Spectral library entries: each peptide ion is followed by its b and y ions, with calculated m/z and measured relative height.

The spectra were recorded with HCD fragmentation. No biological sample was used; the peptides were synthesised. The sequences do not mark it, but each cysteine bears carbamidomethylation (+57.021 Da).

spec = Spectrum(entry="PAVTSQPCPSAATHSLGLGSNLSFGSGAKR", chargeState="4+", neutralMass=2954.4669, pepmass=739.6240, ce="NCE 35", peaks=[(169.097,100.00,"b2"),(175.119,78.08,"y1"),(216.140,4.13,"y4^2"),(268.166,67.09,"b3"),(369.213,21.86,"b4"),(405.217,17.27,"y8^2"),(431.272,7.17,"y4"),(456.245,10.92,"b5"),(518.305,15.53,"y5"),(575.326,90.43,"y6"),(584.304,23.82,"b6"),(722.394,80.81,"y7"),(809.426,86.33,"y8"),(922.510,15.31,"y9"),(1009.524,7.41,"y21^2"),(1036.553,9.41,"y10"),(1058.051,18.97,"y22^2"),(1180.607,16.75,"y12"),(1350.712,12.25,"y14"),(1550.828,12.20,"y16")])

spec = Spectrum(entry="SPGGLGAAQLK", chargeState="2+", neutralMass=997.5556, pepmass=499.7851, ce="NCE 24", peaks=[(147.113,7.10,"y1"),(185.092,24.49,"b2"),(242.114,11.14,"b3"),(260.197,6.31,"y2"),(299.135,12.81,"b4"),(350.721,2.56,"y7^2"),(388.255,2.94,"y3"),(407.743,2.71,"y9^2"),(412.219,24.39,"b5"),(456.269,100.00,"y10^2"),(459.293,8.56,"y4"),(469.241,2.31,"b6"),(530.330,8.41,"y5"),(540.278,2.93,"b7"),(587.351,64.06,"y6"),(611.315,1.59,"b8"),(700.435,14.17,"y7"),(739.373,4.70,"b9"),(757.457,17.41,"y8"),(814.478,56.74,"y9"),(852.457,5.25,"b10"),(911.531,1.47,"y10")])

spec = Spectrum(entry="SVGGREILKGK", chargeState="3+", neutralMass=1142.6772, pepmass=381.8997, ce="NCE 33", peaks=[(147.113,14.27,"y1"),(187.108,18.04,"b2"),(204.134,60.99,"y2"),(229.130,1.23,"b5^2"),(332.229,12.17,"y3"),(445.313,5.15,"y4"),(450.785,2.15,"y8^2"),(470.782,17.15,"b9^2"),(479.296,100.00,"y9^2"),(528.830,7.88,"y10^2"),(558.397,1.39,"y5"),(586.294,0.78,"b6"),(687.440,2.57,"y6"),(812.462,5.33,"b8")])

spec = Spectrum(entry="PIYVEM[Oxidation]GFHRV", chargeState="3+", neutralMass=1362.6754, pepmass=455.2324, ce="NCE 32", peaks=[(118.086,33.84,"y1"),(206.127,12.41,"y3^2"),(211.144,45.80,"b2"),(274.187,30.15,"y2"),(308.172,6.71,"y5^2"),(374.207,33.74,"b3"),(381.689,12.72,"y6^2"),(411.246,68.95,"y3"),(446.211,28.86,"y7^2"),(473.276,18.09,"b4"),(495.745,24.33,"y8^2"),(558.315,22.90,"y4"),(577.277,35.94,"y9^2"),(602.318,16.52,"b5"),(615.336,100.00,"y5"),(762.372,34.50,"y6"),(891.414,76.37,"y7"),(990.483,23.47,"y8"),(1153.546,5.68,"y9")])

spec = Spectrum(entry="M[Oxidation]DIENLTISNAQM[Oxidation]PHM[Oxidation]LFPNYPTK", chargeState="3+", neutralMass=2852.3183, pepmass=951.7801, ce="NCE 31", peaks=[(147.113,12.04,"y1"),(248.160,8.18,"y2"),(263.070,77.98,"b2"),(345.213,94.68,"y3"),(376.154,100.00,"b3"),(505.196,26.78,"b4"),(508.277,19.35,"y4"),(619.239,17.94,"b5"),(622.320,3.09,"y5"),(632.313,7.95,"y10^2"),(680.840,9.82,"y11^2"),(719.372,91.36,"y6"),(732.323,22.49,"b6"),(754.357,3.51,"y12^2"),(833.371,3.23,"b7"),(853.905,4.41,"y14^2"),(866.441,20.18,"y7"),(910.927,9.63,"y15^2"),(946.455,3.38,"b8"),(954.443,28.12,"y16^2"),(979.525,29.59,"y8"),(1010.985,17.64,"y17^2"),(1061.508,19.36,"y18^2"),(1126.560,10.35,"y9"),(1175.072,4.64,"y20^2"),(1239.593,3.56,"y21^2"),(1360.672,34.11,"y11")])

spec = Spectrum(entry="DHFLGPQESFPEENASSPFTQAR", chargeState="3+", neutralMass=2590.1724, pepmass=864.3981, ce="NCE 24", peaks=[(175.119,4.79,"y1"),(246.156,6.68,"y2"),(253.093,7.45,"b2"),(311.669,0.60,"y5^2"),(334.164,0.52,"b6^2"),(360.195,22.72,"y6^2"),(374.215,5.27,"y3"),(398.193,4.51,"b7^2"),(400.162,12.81,"b3"),(403.711,6.40,"y7^2"),(447.227,0.57,"y8^2"),(462.714,8.90,"b8^2"),(475.262,7.97,"y4"),(482.746,0.72,"y9^2"),(506.230,6.41,"b9^2"),(513.246,17.55,"b4"),(539.767,0.84,"y10^2"),(570.267,13.46,"b5"),(579.764,2.24,"b10^2"),(604.289,1.90,"y11^2"),(622.331,4.64,"y5"),(628.291,1.98,"b11^2"),(667.320,1.25,"b6"),(668.810,0.82,"y12^2"),(692.812,2.46,"b12^2"),(717.336,100.00,"y13^2"),(719.383,83.94,"y6"),(757.333,5.44,"b13^2"),(790.871,12.10,"y14^2"),(795.378,10.72,"b7"),(806.416,43.33,"y7"),(814.355,7.18,"b14^2"),(834.387,1.08,"y15^2"),(849.873,34.67,"b15^2"),(893.448,76.95,"y8"),(898.908,1.01,"y16^2"),(924.421,14.09,"b8"),(936.905,1.95,"b17^2"),(964.485,18.80,"y9"),(1011.453,17.25,"b9"),(1011.464,17.25,"y18^2"),(1039.974,2.30,"y19^2"),(1078.528,22.29,"y10"),(1096.516,1.02,"y20^2"),(1158.521,54.98,"b10"),(1170.051,1.02,"y21^2"),(1173.519,0.61,"b21^2"),(1207.570,9.04,"y11"),(1209.038,0.50,"b22^2"),(1255.574,1.08,"b11"),(1336.613,4.75,"y12"),(1384.617,4.68,"b12"),(1433.666,27.42,"y13"),(1513.659,3.96,"b13"),(1580.734,0.75,"y14"),(1627.702,0.64,"b14"),(1698.740,0.76,"b15"),(1785.771,0.75,"b16"),(1872.803,1.69,"b17")])

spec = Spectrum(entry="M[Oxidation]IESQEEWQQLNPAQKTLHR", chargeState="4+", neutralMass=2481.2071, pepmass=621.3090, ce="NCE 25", peaks=[(175.119,3.19,"y1"),(261.127,11.30,"b2"),(312.178,2.36,"y2"),(390.169,13.15,"b3"),(435.918,2.75,"y11^3"),(475.780,20.09,"y8^2"),(477.201,3.45,"b4"),(478.604,7.64,"y12^3"),(526.310,3.42,"y4"),(532.802,36.43,"y9^2"),(540.630,19.63,"y13^3"),(589.344,74.56,"y10^2"),(605.260,9.36,"b5"),(653.373,100.00,"y11^2"),(669.345,1.49,"y16^3"),(698.356,5.40,"y17^3"),(717.402,74.41,"y12^2"),(734.303,20.78,"b6"),(741.370,5.39,"y18^3"),(810.442,37.92,"y13^2"),(863.345,50.29,"b7"),(874.963,5.54,"y14^2"),(939.484,1.45,"y15^2"),(950.553,4.28,"y8"),(1049.424,7.45,"b8"),(1064.596,2.71,"y9"),(1177.483,1.84,"b9")])

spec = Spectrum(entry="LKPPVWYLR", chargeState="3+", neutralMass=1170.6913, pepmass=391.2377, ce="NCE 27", peaks=[(175.119,15.64,"y1"),(218.650,1.51,"b4^2"),(226.137,1.98,"y3^2"),(242.186,6.34,"b2"),(268.184,0.92,"b5^2"),(288.203,22.77,"y2"),(319.176,4.94,"y4^2"),(339.239,2.51,"b3"),(417.237,10.96,"y6^2"),(436.292,4.97,"b4"),(451.266,84.96,"y3"),(465.763,48.02,"y7^2"),(529.811,11.68,"y8^2"),(535.360,8.83,"b5"),(637.346,100.00,"y4"),(721.440,2.43,"b6"),(736.414,7.45,"y5"),(833.467,19.40,"y6"),(930.520,2.49,"y7")])

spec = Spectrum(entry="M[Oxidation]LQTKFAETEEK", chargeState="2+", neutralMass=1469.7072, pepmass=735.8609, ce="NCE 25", peaks=[(147.113,47.71,"y1"),(261.127,37.40,"b2"),(276.155,100.00,"y2"),(389.185,63.09,"b3"),(405.198,11.22,"y3"),(490.233,33.20,"b4"),(506.246,71.58,"y4"),(533.766,9.20,"b9^2"),(598.287,10.77,"b10^2"),(605.801,62.40,"y10^2"),(618.328,13.06,"b5"),(635.288,26.07,"y5"),(662.343,20.37,"y11^2"),(706.325,42.63,"y6"),(765.396,14.48,"b6"),(836.433,16.96,"b7"),(853.394,96.97,"y7"),(965.476,44.58,"b8"),(981.489,40.67,"y8"),(1066.524,10.20,"b9"),(1082.536,85.06,"y9"),(1195.566,56.88,"b10"),(1210.595,49.54,"y10"),(1323.679,6.98,"y11"),(1324.609,39.31,"b11")])

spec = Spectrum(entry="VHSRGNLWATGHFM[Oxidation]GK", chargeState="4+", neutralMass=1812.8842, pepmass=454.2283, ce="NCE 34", peaks=[(147.113,100.00,"y1"),(204.134,65.92,"y2"),(237.135,69.48,"b2"),(318.152,46.83,"y5^2"),(326.170,22.31,"b6^2"),(341.182,20.09,"b9^3"),(346.663,11.50,"y6^2"),(351.170,30.44,"y3"),(382.712,22.73,"b7^2"),(432.705,29.00,"y8^2"),(439.558,8.67,"b12^3"),(475.751,31.59,"b8^2"),(480.268,9.90,"b4"),(498.238,88.53,"y4"),(511.270,29.98,"b9^2"),(526.593,18.55,"y14^3"),(635.297,21.57,"y5"),(651.332,30.96,"b6"),(692.318,35.55,"y6"),(764.416,31.10,"b7"),(793.366,41.43,"y7"),(864.403,32.50,"y8")])

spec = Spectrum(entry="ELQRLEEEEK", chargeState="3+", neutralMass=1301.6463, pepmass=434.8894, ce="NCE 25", peaks=[(147.113,28.76,"y1"),(243.134,8.61,"b2"),(276.155,30.98,"y2"),(405.198,10.28,"y3"),(466.738,100.00,"y7^2"),(530.767,70.21,"y8^2"),(534.241,50.73,"y4"),(587.309,10.02,"y9^2"),(663.283,27.39,"y5"),(776.367,9.51,"y6")])